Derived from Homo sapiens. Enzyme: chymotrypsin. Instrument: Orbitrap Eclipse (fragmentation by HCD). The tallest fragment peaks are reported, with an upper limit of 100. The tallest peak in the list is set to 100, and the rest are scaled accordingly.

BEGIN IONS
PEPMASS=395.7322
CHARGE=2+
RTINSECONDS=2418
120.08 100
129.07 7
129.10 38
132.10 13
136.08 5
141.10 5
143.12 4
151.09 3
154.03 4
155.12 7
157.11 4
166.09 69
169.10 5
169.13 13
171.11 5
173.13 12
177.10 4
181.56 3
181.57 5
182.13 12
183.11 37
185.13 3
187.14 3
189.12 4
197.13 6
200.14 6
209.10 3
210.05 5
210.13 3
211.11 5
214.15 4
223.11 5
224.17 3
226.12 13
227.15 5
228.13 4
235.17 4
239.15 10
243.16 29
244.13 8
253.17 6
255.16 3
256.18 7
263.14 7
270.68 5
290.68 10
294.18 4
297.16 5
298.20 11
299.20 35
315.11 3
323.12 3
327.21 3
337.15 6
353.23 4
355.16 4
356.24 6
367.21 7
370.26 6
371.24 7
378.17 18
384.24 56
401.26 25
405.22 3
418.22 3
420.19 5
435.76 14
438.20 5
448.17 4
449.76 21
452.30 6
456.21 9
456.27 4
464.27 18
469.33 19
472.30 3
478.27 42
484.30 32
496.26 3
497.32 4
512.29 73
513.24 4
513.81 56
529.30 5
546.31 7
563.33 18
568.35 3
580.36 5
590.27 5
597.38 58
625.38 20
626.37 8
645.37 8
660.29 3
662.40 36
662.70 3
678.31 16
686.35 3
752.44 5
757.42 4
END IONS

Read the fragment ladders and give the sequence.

The neutral mass of the precursor (m/z 395.7322, 2+) is 789.450 Da.

y ions: C-terminus first, starting mass water plus a proton (19.018):
y1 166.09: +147.07 = F
y(n) 563.33: +397.24 = a gap, left open
y(n) 662.40: +99.07 = V
Step from the last y ion to MH+: 128.06 = maybe Q, or A + G; order not shown

Reading the b ions from the N-terminus, with a proton (1.007) as the start:
b(n) 129.07: +128.06 = maybe Q, or A + G; order not shown
b(n) 228.13: +99.06 = V
b(n) 384.24: +156.11 = R
b(n) 512.29: +128.05 = Q
b(n) 625.38: +113.09 = L/I
Gap between the last b ion and the whole peptide (MH+, less water): 147.07 = F

These steps get as far as [gap 128.06]VRQLF, leaving the gaps open. Mass does not tell L from I, so L stands for either.

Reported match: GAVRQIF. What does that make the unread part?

The gap of 128.06 is GA, calculated 128.059.
Its calculated mass is 789.450 Da, and the precursor gives 789.450.

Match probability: 98%
Marked peaks:
* 166.09 = y1
* 563.33 = y4
* 662.40 = y5
* 129.07 = b2
* 228.13 = b3
* 384.24 = b4
* 512.29 = b5
* 625.38 = b6
* 546.31 = y4-17
* 645.37 = y5-17
* 210.13 = b3-18
* 367.21 = b4-17
* 200.14 = a3
* 356.24 = a4
* 484.30 = a5
* 597.38 = a6
* 327.21 = internal AVR
* 497.32 = internal VRQI
* 120.08 = immonium F